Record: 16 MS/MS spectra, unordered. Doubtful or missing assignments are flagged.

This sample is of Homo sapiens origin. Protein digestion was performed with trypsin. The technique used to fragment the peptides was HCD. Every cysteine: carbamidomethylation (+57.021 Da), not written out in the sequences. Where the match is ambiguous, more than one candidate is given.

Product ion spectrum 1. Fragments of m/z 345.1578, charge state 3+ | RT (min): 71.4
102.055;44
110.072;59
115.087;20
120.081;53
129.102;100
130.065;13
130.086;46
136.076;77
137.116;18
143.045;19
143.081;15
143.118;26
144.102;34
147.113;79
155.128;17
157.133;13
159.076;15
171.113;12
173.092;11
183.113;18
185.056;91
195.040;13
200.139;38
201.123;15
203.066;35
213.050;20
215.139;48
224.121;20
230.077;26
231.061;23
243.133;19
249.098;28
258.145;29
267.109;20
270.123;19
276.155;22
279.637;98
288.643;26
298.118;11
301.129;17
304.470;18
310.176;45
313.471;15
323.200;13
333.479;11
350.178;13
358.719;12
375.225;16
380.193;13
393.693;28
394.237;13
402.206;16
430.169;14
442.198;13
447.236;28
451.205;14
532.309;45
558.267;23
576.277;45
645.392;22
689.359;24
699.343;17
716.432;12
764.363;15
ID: DDNLEHYK (99%)
PTMs: none | Measured neutral mass: 1032.452 Da
Assigned peaks: 102.055: imm E, 110.072: imm H, 129.102: y1-H2O+, 130.086: y1-NH3+, 136.076: imm Y, 147.113: y1+, 203.066: a2+, 213.050: b2-H2O+, 224.121: y3++, 231.061: b2+, 279.637: y4-H2O++, 288.643: y4++, 310.176: y2+, 380.193: internal LEH, 393.693: y6-NH3++, 402.206: y6++, 430.169: internal EHY, 447.236: y3+, 451.205: y7-NH3++, 558.267: y4-H2O+, 576.277: y4+, 689.359: y5+

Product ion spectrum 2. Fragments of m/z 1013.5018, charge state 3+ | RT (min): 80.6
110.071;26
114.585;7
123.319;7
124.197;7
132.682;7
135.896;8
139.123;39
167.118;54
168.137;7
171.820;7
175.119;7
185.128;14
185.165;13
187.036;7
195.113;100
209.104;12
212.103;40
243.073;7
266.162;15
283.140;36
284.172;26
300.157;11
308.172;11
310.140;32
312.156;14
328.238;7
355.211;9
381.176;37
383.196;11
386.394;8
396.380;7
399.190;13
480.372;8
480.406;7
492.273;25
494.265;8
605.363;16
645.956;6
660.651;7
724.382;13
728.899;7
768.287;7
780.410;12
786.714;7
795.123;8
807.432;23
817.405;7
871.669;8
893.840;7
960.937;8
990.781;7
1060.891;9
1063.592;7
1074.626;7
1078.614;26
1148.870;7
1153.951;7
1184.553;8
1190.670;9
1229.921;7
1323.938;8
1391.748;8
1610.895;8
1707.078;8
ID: [Acetyl]-VADALTNAVAHVDDMPNALSALSDLHAHK (60%)
Measured neutral mass: 3037.484 Da
Assigned peaks: 110.071: imm H, 185.128: a2+, 195.113: b2-H2O+, 266.162: y2-H2O+, 283.140: internal PNA, 284.172: y2+, 300.157: a3+, 308.172: internal VAH, 310.140: b3-H2O+, 355.211: y3+, 381.176: b4-H2O+, 399.190: b4+, 492.273: y4+, 494.265: b5-H2O+, 605.363: y5+, 728.899: y14-NH3++, 780.410: b8-H2O+, 807.432: y7+

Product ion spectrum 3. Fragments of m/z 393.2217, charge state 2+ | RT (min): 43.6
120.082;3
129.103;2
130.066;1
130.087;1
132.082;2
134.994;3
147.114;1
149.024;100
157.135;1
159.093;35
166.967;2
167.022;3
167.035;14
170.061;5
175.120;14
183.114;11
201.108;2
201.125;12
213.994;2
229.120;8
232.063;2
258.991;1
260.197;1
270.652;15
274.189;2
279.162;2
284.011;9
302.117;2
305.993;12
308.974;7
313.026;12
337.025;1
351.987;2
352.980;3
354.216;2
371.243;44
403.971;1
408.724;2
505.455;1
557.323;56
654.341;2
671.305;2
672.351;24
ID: LDWPVR (99%)
PTMs: none | Measured neutral mass: 784.429 Da
Assigned peaks: 159.093: imm W, 175.120: y1+, 201.125: a2+, 229.120: b2+, 270.652: y4-NH3++, 274.189: y2+, 279.162: y4++, 302.117: internal DW, 354.216: y3-NH3+, 371.243: y3+, 557.323: y4+, 654.341: y5-H2O+, 672.351: y5+

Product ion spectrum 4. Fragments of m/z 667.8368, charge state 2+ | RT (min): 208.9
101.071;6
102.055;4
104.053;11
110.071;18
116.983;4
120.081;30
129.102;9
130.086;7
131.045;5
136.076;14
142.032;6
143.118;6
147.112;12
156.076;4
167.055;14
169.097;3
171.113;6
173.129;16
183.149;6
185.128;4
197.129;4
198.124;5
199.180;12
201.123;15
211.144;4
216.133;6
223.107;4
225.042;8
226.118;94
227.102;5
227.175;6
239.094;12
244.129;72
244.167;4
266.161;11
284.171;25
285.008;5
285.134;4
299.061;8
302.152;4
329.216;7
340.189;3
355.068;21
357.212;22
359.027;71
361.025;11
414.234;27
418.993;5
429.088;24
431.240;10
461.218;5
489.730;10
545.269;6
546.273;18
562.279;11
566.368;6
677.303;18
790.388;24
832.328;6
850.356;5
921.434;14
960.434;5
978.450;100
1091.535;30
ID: [Carbamyl]-SIIGMIDMFHK (99%)
PTMs: carbamylation on the N-terminus | Measured neutral mass: 1333.659 Da
Assigned peaks: 104.053: imm M, 110.071: imm H, 120.081: imm F, 129.102: y1-H2O+, 130.086: y1-NH3+, 131.045: b1+, 143.118: internal IG-CO, 147.112: y1+, 171.113: internal IG, 199.180: internal II-CO, 216.133: a2+, 226.118: b2-H2O+, 227.175: internal II, 244.129: b2+, 266.161: y2-H2O+, 284.171: y2+, 285.134: internal FH, 302.152: internal IGM, 329.216: a3+, 357.212: b3+, 414.234: b4+, 431.240: y3+, 461.218: y7++, 489.730: y8++, 545.269: b5+, 546.273: y9++, 562.279: y4+, 677.303: y5+, 790.388: y6+, 921.434: y7+, 960.434: y8-H2O+, 978.450: y8+, 1091.535: y9+

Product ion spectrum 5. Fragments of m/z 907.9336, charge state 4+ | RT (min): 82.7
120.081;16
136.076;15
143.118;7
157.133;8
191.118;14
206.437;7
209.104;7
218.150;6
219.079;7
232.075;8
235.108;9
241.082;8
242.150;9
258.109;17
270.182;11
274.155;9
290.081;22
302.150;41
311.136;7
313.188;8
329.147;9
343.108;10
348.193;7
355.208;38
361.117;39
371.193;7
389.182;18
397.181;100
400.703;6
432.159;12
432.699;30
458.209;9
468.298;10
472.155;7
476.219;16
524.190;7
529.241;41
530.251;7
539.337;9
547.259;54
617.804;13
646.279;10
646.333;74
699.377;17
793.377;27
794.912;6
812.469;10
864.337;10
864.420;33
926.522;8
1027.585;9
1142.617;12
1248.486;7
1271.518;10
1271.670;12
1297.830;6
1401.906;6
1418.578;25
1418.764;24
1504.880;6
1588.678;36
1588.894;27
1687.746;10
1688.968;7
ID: [Acetyl]-FQSSAVMALQEACEAYLVGLFEDTNLCAIHAK (60%)
Measured neutral mass: 3627.705 Da
Assigned peaks: 120.081: imm F, 136.076: imm Y, 218.150: y2+, 355.208: y3+, 468.298: y4+, 539.337: y5+

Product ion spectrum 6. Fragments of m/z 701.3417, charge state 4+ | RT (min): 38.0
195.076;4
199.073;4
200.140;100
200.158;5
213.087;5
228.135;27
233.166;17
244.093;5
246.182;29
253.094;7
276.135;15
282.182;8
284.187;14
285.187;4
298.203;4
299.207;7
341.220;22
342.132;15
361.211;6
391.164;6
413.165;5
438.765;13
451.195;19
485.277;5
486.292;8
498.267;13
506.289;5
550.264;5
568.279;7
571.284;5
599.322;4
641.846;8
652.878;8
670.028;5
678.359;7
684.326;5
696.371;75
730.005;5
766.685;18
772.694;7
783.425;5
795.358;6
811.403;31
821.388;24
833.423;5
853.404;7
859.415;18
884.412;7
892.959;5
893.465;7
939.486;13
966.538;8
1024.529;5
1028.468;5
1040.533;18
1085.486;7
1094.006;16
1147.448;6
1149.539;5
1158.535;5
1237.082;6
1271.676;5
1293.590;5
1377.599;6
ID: NLLFQDCEKEQDNKTKDPTHDVK (99%)
PTMs: only the fixed ones | Measured neutral mass: 2801.338 Da
Assigned peaks: 200.140: a2+, 213.087: internal DP, 228.135: b2+, 244.093: internal QD, 246.182: y2+, 253.094: internal HD, 276.135: internal FQ, 341.220: b3+, 361.211: y3+, 391.164: internal FQD, 451.195: internal DPTH, 498.267: y4+, 550.264: internal PTHDV, 599.322: y5+, 641.846: y11++, 678.359: y6-H2O+, 696.371: y6+, 811.403: y7+, 821.388: y20+++, 939.486: y8+, 1040.533: y9+, 1085.486: y18-NH3++, 1094.006: y18++, 1149.539: y19-NH3++

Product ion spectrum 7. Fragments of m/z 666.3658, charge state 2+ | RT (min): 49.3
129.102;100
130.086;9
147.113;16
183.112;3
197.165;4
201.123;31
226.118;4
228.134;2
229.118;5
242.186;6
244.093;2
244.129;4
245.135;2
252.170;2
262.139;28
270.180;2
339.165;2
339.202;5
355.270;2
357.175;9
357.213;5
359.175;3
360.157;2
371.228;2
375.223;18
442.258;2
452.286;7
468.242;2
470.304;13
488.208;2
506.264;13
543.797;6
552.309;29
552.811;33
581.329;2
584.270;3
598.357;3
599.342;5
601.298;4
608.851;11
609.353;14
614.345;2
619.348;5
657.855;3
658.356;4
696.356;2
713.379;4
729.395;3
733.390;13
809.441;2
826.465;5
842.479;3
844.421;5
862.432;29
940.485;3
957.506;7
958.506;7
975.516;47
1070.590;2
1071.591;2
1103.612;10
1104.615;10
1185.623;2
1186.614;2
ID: DIKLENLMLDK (50%); alternatively DLKLENLMLDK (50%)
I/L variants: identical fragment masses.
Measured neutral mass: 1330.717 Da
Assigned peaks (first sequence): 129.102: y1-H2O+, 130.086: y1-NH3+, 147.113: y1+, 201.123: a2+, 228.134: internal NL, 229.118: b2+, 242.186: internal IK, 244.093: internal EN, 244.129: y2-H2O+, 262.139: y2+, 339.165: internal LEN-H2O, 339.202: b3-H2O+, 355.270: internal IKL, 357.175: internal LEN, 357.213: b3+, 359.175: internal NLM, 360.157: internal MLD, 371.228: internal KLE, 375.223: y3+, 452.286: b4-H2O+, 506.264: y4+, 543.797: y9-NH3++, 552.309: y9++, 552.811: y9++ M+1, 581.329: b5-H2O+, 599.342: b5+, 608.851: y10++, 609.353: y10++ M+1, 619.348: y5+, 657.855: parent-NH3++, 658.356: parent-NH3++ M+1, 696.356: b6-NH3+, 713.379: b6+, 733.390: y6+, 809.441: b7-NH3+, 826.465: b7+, 844.421: y7-H2O+, 862.432: y7+, 940.485: b8-NH3+, 957.506: b8+, 958.506: b8+ M+1, 975.516: y8+, 1070.590: b9+, 1071.591: b9+ M+1, 1103.612: y9+, 1104.615: y9+ M+1, 1185.623: b10+

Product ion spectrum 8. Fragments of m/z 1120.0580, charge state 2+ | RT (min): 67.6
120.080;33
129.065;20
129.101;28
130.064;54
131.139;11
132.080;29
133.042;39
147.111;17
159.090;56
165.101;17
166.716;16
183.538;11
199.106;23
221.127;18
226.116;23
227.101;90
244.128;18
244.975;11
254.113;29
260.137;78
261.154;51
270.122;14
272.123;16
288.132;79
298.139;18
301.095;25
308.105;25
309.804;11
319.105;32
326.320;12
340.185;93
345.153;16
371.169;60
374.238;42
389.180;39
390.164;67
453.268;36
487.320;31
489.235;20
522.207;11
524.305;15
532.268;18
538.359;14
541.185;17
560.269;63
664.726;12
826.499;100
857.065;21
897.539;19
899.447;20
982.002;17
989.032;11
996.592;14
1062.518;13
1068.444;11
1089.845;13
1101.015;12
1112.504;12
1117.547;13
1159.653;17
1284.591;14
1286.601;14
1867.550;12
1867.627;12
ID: TWTFCGTPEYVAPEIILNK (99%)
PTMs: only the fixed ones | Measured neutral mass: 2238.101 Da
Assigned peaks: 120.080: imm F, 129.101: y1-H2O+, 133.042: imm C(cam), 147.111: y1+, 159.090: imm W, 244.128: y2-NH3+, 260.137: a2+, 261.154: y2+, 270.122: b2-H2O+, 288.132: b2+, 298.139: internal APE, 301.095: internal CGT-H2O, 319.105: internal CGT, 340.185: internal PEI, 371.169: b3-H2O+, 374.238: y3+, 389.180: b3+, 390.164: internal PEY, 453.268: internal PEII, 487.320: y4+, 489.235: internal PEYV, 560.269: internal PEYVA, 826.499: y7+, 897.539: y8+, 996.592: y9+, 1159.653: y10+

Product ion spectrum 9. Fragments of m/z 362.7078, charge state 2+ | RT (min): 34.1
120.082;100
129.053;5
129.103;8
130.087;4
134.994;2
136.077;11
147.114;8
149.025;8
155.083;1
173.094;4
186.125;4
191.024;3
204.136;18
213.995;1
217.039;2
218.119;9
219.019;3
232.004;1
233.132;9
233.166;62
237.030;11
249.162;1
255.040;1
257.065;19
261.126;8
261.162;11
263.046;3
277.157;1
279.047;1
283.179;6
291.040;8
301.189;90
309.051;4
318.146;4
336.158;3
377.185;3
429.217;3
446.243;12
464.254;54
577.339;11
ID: FLYPGK (99%)
PTMs: none | Measured neutral mass: 723.401 Da
Assigned peaks: 120.082: imm F, 129.103: y1-H2O+, 130.087: y1-NH3+, 136.077: imm Y, 147.114: y1+, 155.083: internal PG, 186.125: y2-H2O+, 204.136: y2+, 233.132: internal YP-CO, 233.166: a2+, 249.162: internal LY-CO, 261.126: internal YP, 261.162: b2+, 277.157: internal LY, 283.179: y3-H2O+, 301.189: y3+, 318.146: internal YPG, 446.243: y4-H2O+, 464.254: y4+, 577.339: y5+

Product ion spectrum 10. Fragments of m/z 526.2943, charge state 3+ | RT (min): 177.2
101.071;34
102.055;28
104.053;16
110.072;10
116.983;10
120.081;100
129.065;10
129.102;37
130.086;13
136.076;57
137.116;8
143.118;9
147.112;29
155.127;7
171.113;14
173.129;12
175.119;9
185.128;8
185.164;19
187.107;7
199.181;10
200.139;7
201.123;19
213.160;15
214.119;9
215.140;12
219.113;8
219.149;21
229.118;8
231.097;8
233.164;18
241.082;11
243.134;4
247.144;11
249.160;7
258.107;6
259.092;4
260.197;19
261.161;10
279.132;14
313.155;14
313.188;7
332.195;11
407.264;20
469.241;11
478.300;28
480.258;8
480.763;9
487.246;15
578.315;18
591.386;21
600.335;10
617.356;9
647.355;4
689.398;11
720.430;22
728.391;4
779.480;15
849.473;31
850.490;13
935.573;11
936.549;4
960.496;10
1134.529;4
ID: [Carbamyl]-KVESLQEEIAFLK (99%)
PTMs: carbamylation on the N-terminus | Measured neutral mass: 1575.861 Da
Assigned peaks: 101.071: imm Q, 102.055: imm E, 120.081: imm F, 129.102: y1-H2O+, 130.086: y1-NH3+, 147.112: y1+, 260.197: y2+, 332.195: internal IAF, 407.264: y3+, 469.241: b4-H2O+, 478.300: y4+, 480.258: y8-H2O++, 480.763: y8-H2O++ M+1, 487.246: b4+, 591.386: y5+, 600.335: b5+, 720.430: y6+, 728.391: b6+, 849.473: y7+, 960.496: y8-NH3+

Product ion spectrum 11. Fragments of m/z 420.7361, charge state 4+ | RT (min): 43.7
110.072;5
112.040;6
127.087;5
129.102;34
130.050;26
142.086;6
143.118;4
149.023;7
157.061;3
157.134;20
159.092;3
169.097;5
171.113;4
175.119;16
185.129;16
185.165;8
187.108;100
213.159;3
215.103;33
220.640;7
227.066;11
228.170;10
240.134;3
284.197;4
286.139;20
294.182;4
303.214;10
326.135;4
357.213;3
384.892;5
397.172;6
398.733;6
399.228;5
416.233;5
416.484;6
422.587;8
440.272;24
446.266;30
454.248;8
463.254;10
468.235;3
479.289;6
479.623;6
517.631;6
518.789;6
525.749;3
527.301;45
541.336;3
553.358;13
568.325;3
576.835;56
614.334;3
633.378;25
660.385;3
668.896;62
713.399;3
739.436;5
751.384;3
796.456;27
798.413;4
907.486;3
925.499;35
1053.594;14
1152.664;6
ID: [Acetyl]-SDVAIVKEGWLHKR (99%)
PTMs: acetylation on the N-terminus | Measured neutral mass: 1678.915 Da
Assigned peaks: 110.072: imm H, 130.050: b1+, 143.118: internal VA-CO, 157.134: internal AI-CO, 159.092: imm W, 171.113: internal VA, 175.119: y1+, 185.129: internal AI, 185.165: internal IV-CO, 187.108: internal DV-CO, 213.159: internal IV, 215.103: internal DV, 220.640: y3++, 227.066: b2-H2O+, 228.170: internal VK, 284.197: internal VAI, 286.139: internal DVA, 303.214: y2+, 326.135: b3-H2O+, 357.213: internal VKE, 384.892: y9+++, 397.172: b4-H2O+, 398.733: y6++, 416.233: parent-H2O++++, 416.484: parent-NH3++++, 422.587: y10+++, 440.272: y3+, 446.266: y11+++, 454.248: y7-H2O++, 463.254: y7++, 479.289: y12+++, 479.623: y12+++ M+1, 517.631: y13+++, 518.789: y8-NH3++, 527.301: y8++, 553.358: y4+, 568.325: y9-NH3++, 576.835: y9++, 633.378: y10++, 660.385: y11-NH3++, 668.896: y11++, 739.436: y5+, 796.456: y6+, 907.486: y7-H2O+, 925.499: y7+, 1053.594: y8+, 1152.664: y9+

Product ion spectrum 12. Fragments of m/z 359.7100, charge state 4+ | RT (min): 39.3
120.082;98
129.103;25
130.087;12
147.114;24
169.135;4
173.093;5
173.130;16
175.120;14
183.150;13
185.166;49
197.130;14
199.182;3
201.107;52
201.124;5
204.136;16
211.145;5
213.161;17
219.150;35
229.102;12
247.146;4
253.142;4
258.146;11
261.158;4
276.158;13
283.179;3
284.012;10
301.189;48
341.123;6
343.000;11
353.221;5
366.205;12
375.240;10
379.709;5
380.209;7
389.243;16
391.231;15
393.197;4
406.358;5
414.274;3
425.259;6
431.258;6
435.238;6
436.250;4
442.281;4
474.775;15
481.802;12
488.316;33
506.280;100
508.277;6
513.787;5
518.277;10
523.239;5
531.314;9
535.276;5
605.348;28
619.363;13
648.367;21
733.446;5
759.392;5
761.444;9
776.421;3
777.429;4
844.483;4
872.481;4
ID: FVQLSGRPHLPGK (90%)
PTMs: none | Measured neutral mass: 1434.811 Da
Assigned peaks: 120.082: imm F, 129.103: y1-H2O+, 130.087: y1-NH3+, 147.114: y1+, 204.136: y2+, 219.150: a2+, 247.146: b2+, 258.146: internal LSG, 283.179: y3-H2O+, 301.189: y3+, 414.274: y4+, 431.258: y8++, 474.775: y9++, 531.314: y10++, 844.483: y8-NH3+

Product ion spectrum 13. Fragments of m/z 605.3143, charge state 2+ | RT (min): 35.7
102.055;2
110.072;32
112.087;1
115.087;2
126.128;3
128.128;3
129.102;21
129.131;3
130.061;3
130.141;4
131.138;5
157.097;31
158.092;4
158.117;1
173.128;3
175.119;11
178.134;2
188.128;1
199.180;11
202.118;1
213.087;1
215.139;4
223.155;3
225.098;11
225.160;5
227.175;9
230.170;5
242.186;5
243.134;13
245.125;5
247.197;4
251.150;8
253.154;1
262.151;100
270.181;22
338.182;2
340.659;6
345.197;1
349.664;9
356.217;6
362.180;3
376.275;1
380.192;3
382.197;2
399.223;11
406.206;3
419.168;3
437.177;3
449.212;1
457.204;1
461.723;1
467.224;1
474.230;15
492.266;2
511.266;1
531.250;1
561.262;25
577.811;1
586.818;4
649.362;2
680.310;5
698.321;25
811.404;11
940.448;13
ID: [Carbamyl]-LIELHSPDSR (99%)
PTMs: carbamylation on the N-terminus | Measured neutral mass: 1208.614 Da
Assigned peaks: 102.055: imm E, 110.072: imm H, 112.087: imm R-NH3, 129.102: a1+, 157.097: b1+, 158.092: y1-NH3+, 175.119: y1+, 213.087: internal PD, 215.139: internal IE-CO, 223.155: internal LH-CO, 225.098: internal HS, 242.186: a2+, 243.134: internal IE, 245.125: y2-NH3+, 251.150: internal LH, 262.151: y2+, 270.181: b2+, 338.182: internal LHS, 340.659: y6-H2O++, 349.664: y6++, 356.217: internal IEL, 362.180: internal ELH-H2O, 380.192: internal ELH, 399.223: b3+, 406.206: y7++, 437.177: internal HSPD, 457.204: y4-NH3+, 461.723: y8-H2O++, 467.224: internal ELHS, 474.230: y4+, 561.262: y5+, 649.362: b5+, 680.310: y6-H2O+, 698.321: y6+, 811.404: y7+, 940.448: y8+

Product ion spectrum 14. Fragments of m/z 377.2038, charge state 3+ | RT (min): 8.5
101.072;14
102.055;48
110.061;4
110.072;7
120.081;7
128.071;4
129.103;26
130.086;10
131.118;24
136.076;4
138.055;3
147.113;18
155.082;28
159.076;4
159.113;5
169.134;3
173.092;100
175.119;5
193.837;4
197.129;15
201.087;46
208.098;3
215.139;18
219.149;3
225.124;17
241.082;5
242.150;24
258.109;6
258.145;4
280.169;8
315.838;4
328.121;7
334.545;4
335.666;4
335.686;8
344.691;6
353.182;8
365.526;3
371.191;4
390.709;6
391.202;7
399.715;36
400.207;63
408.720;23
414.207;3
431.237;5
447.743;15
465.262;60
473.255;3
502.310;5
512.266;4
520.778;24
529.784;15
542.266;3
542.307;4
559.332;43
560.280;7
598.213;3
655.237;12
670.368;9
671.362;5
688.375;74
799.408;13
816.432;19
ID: AELQEGARQK (99%)
PTMs: none | Measured neutral mass: 1128.590 Da
Assigned peaks: 101.072: imm Q, 102.055: imm E, 129.103: y1-H2O+, 130.086: y1-NH3+, 147.113: y1+, 173.092: a2+, 201.087: b2+, 242.150: internal LQ, 258.109: internal QE, 258.145: y2-NH3+, 280.169: y5++, 335.686: y6-H2O++, 344.691: y6++, 353.182: internal ELQ-H2O, 371.191: internal ELQ, 399.715: y7-H2O++, 400.207: y7-NH3++, 408.720: y7++, 414.207: internal EGAR, 465.262: y8++, 502.310: y4+, 520.778: y9-H2O++, 529.784: y9++, 542.307: y5-NH3+, 559.332: y5+, 670.368: y6-H2O+, 688.375: y6+, 799.408: y7-NH3+, 816.432: y7+

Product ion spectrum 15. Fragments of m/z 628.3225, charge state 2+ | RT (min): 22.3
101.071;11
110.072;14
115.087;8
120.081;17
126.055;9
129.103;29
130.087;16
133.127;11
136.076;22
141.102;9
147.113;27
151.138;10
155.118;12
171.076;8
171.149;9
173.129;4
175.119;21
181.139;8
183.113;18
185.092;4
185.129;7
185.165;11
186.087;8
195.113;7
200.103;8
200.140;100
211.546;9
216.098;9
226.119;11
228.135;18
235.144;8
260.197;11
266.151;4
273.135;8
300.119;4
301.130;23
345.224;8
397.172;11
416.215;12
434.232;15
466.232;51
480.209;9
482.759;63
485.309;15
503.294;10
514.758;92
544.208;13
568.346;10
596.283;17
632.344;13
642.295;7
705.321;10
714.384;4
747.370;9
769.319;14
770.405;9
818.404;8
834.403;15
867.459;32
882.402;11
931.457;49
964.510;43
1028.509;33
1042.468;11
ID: NIPPSDM[Oxidation]PQIK (99%)
PTMs: oxidation on M7 | Measured neutral mass: 1254.630 Da
Assigned peaks: 101.071: imm Q, 129.103: y1-H2O+, 130.087: y1-NH3+, 147.113: y1+, 185.092: internal PS, 195.113: internal PP, 200.140: a2+, 226.119: internal PQ, 228.135: b2+, 260.197: y2+, 300.119: internal PSD, 397.172: internal PPSD, 434.232: y8-CH4SO++, 466.232: y8++, 482.759: y9-CH4SO++, 485.309: y4+, 514.758: y9++, 544.208: internal PPSDM[Oxidation], 568.346: y5-CH4SO+, 632.344: y5+, 747.370: y6+, 770.405: y7-CH4SO+, 834.403: y7+, 867.459: y8-CH4SO+, 931.457: y8+, 964.510: y9-CH4SO+, 1028.509: y9+

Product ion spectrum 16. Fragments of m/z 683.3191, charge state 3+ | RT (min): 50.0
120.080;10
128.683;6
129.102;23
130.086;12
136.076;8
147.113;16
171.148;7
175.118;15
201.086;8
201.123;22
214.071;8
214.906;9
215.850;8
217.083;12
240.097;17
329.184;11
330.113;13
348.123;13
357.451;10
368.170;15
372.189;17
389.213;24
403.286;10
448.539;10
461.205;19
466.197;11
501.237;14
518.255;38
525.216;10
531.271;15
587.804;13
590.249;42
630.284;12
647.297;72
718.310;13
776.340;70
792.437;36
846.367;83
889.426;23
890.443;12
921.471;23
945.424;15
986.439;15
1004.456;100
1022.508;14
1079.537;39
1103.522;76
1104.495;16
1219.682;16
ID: MSELEQQVVDLEEENQK (99%)
PTMs: none | Measured neutral mass: 2046.935 Da
Assigned peaks: 129.102: y1-H2O+, 130.086: y1-NH3+, 147.113: y1+, 217.083: internal SE, 330.113: b3-H2O+, 348.123: b3+, 372.189: y3-NH3+, 389.213: y3+, 461.205: b4+, 501.237: y4-NH3+, 518.255: y4+, 590.249: b5+, 630.284: y5-NH3+, 647.297: y5+, 718.310: b6+, 776.340: y6+, 846.367: b7+, 889.426: y7+, 945.424: b8+, 986.439: y8-H2O+, 1004.456: y8+, 1103.522: y9+